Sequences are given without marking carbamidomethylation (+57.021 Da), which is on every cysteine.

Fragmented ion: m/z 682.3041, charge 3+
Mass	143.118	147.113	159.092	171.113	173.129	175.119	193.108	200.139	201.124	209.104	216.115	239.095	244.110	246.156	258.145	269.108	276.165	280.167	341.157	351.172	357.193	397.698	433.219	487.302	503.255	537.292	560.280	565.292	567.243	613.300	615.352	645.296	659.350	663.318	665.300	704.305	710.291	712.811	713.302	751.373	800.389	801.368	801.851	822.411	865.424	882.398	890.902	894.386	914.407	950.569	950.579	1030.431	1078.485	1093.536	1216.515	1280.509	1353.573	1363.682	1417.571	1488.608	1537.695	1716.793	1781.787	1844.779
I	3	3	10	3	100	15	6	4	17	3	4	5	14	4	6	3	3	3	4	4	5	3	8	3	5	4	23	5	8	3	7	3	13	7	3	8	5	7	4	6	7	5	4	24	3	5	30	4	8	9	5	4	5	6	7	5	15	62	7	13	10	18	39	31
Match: TVGWIAHWNEM[Oxidation]HSEGM[Oxidation]K
Probability: 98%
PTMs: oxidation on M11 and oxidation on M16
Cleavages seen: 9 of 16
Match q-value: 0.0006
Stretches of unproven order: T1-V2, W4-I5, W8-M11, S13-E14, G15-M16
Peaks accounted for: 147.113: y1, 159.092: imm. W, 173.129: a2, 201.124: b2, 258.145: b3, 351.172: y3, 357.193: int(GWI), 567.243: y5, 704.305: y6, 894.386: y14^2+, 1030.431: y9-CH4SO, 1216.515: y10-CH4SO, 1280.509: y10, 1353.573: y11-CH4SO, 1417.571: y11, 1488.608: y12, 1537.695: y13-CH4SO, 1844.779: y15

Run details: organism=Enterobacter cloacae. Conditions of this sample: strain: ATCC 23355; material: cell lysate; extract: streptavidin enrichment of click-labelled proteins. For digestion, trypsin was used. Recorded on Q Exactive Plus. Peaks come from MaxQuant's processed lists, in which most multiply charged fragments are given as 1+.